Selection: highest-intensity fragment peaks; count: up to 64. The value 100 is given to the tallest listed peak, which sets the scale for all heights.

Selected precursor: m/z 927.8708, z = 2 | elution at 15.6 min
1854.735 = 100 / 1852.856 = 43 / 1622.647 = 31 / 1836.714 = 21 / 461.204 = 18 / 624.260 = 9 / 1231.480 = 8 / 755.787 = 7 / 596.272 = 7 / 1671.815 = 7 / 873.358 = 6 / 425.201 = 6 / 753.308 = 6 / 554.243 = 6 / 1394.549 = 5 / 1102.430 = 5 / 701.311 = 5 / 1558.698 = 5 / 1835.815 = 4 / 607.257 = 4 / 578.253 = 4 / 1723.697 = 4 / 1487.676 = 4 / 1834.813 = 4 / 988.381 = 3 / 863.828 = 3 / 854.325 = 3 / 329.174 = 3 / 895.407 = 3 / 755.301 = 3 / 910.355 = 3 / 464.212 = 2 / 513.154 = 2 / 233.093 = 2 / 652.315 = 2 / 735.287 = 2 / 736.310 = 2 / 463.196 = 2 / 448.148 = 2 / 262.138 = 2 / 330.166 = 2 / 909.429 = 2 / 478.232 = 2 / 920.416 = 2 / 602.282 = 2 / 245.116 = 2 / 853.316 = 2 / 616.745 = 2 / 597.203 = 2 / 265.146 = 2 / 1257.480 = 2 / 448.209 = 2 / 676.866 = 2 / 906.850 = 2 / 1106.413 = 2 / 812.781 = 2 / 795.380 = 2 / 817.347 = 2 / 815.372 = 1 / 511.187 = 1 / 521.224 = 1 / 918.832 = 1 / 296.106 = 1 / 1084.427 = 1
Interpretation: MTIDYENDGDFEYDK
How sure: 99%
Modifications: none; Calculated monoisotopic mass: 1853.7302 Da; Precursor error: -1.7 ppm; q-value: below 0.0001; Source protein: General amino acid permease AGP2 (AGP2, P38090); Order taken from the database: I3-D4, G9-D10, D14-K15
Interpreted peaks: prec at 1854.74, y13 at 1622.65, b4 at 461.20, b5 at 624.26, y10 at 1231.48, a5 at 596.27, y7 at 873.36, y3 at 425.20, b6 at 753.31, y4 at 554.24, y11 at 1394.55, y9 at 1102.43, y5 at 701.31, y14 at 1723.70, y8 at 988.38, b2 at 233.09, b6-18 at 735.29, y2 at 262.14, TID internal at 330.17, y2-17 at 245.12, IDYE internal at 521.22, y9-18 at 1084.43

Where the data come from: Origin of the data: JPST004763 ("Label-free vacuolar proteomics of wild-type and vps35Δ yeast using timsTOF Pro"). In terms of species, the sample is from Saccharomyces cerevisiae. Vacuoles were isolated from wild-type and vps35 deletion Saccharomyces cerevisiae grown to stationary phase and analysed by label-free proteomics. The aim was to identify retromer cargoes that accumulate in vacuoles when the retromer subunit Vps35 is missing. Conditions of this sample: strain: BY4741; material: isolated vacuoles; genotype: vps35 deletion; time: stationary phase. Digestion protease: trypsin. Instrument for these spectra: timsTOF Pro.